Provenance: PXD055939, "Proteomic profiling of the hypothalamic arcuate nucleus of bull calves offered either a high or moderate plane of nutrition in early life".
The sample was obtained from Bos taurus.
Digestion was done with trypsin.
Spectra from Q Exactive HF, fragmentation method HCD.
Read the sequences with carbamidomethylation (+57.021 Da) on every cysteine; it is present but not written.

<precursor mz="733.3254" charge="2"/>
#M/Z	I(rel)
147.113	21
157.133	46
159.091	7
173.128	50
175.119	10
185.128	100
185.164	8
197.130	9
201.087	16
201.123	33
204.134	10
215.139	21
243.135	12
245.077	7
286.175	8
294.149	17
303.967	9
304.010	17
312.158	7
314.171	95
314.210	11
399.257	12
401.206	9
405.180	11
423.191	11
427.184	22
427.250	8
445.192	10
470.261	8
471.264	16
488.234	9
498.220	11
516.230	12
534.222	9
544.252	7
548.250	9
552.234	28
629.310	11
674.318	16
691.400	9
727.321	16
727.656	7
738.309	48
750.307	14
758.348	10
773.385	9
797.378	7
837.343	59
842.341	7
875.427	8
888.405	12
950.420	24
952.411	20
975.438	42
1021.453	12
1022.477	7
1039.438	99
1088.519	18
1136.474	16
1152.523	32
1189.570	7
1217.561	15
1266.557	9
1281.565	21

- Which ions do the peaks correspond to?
  y5 548.250, y7 +SD 750.307, y8 +S 837.343, y9 +L 950.420, y10 +A 1021.453, y11 +D 1136.474, b2 +SL 201.123, b4 +ED 445.192, b5 +A 516.230, b6 +L 629.310, b3-H2O 312.158, b4-H2O 427.184, b5-H2O 498.220, a2 173.128, a5 488.234

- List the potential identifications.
  1) SLEDALSSDTSGHF (prob. 0.99)

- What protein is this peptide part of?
  Annexin A6 (ANXA6, P79134), residues 484 to 497.

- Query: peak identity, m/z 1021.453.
  Ion: y10. m/z: 1021.453. Corresponds to the last 10 residues (ALSSDTSGHF), charge 1+.